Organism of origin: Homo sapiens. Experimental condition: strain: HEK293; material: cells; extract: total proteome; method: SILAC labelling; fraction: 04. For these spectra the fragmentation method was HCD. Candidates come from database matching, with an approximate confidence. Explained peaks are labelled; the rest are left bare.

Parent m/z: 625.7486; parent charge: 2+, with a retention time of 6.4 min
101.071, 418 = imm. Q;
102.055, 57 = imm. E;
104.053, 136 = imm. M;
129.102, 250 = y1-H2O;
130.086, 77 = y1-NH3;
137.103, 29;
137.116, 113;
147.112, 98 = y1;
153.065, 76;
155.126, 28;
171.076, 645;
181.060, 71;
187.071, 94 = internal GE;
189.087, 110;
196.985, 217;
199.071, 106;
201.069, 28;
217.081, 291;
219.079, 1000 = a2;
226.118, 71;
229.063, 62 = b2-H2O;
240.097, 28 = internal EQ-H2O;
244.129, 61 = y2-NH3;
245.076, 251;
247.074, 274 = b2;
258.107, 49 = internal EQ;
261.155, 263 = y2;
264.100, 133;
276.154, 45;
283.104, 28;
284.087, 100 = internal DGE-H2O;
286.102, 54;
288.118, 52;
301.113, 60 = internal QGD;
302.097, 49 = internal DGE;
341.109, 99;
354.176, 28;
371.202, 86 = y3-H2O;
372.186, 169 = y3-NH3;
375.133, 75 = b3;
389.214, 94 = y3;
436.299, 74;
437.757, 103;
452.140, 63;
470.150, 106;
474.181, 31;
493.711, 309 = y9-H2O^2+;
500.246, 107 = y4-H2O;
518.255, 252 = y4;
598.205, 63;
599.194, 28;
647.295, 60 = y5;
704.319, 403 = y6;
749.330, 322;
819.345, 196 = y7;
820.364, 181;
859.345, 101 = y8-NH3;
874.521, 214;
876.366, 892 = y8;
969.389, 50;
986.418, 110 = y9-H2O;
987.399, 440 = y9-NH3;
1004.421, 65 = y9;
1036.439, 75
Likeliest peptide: DMQGDGEEQNK
How sure: high
Close rivals: nothing close
Precursor error: -4.4 ppm
Intensity explained: 63%
Bond coverage: 9 of 10
From protein: 14-3-3 protein epsilon (YWHAE, P62258)
Order not shown by the fragments: D1-M2